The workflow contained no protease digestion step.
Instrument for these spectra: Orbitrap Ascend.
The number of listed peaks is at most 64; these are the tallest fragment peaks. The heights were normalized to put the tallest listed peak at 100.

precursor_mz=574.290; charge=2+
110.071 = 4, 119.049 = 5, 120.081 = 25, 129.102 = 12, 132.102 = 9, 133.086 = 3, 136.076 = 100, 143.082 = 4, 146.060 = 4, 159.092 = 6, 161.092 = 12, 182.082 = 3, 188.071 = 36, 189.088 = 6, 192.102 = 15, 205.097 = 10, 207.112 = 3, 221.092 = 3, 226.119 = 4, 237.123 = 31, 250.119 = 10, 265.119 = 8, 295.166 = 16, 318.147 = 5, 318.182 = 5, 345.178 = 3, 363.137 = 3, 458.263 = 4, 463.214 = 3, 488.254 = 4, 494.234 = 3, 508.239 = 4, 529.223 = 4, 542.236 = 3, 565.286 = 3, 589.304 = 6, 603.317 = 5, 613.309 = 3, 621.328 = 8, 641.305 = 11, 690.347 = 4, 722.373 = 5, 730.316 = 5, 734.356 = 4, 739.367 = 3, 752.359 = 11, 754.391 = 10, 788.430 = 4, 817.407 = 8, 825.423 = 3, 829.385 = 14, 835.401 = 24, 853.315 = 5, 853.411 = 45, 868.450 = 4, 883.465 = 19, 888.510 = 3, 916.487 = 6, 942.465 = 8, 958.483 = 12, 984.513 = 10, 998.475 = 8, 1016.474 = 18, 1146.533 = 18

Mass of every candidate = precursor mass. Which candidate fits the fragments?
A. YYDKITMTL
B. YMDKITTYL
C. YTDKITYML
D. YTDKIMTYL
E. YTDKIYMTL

D, sequence YTDKIMTYL. Count the b and y ions that match: 3 for A, 6 for B, 8 for C, 10 for D and 7 for E.

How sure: very high, 99%
Identified fragments:
imm(Y) 136.076
b7 853.411
a2 237.123
b7-18 835.401
y7 883.465
b8 1016.474
y2 295.166
b6 752.359
y8 984.513
y1 132.102
b2 265.119
b8-18 998.475
b5 621.328
b5-18 603.317
b4 508.239
DKIM internal 488.254
b6-18 734.356
TDKI internal 458.263
prec-18(2+) 565.286
a7 825.423
TDK internal 345.178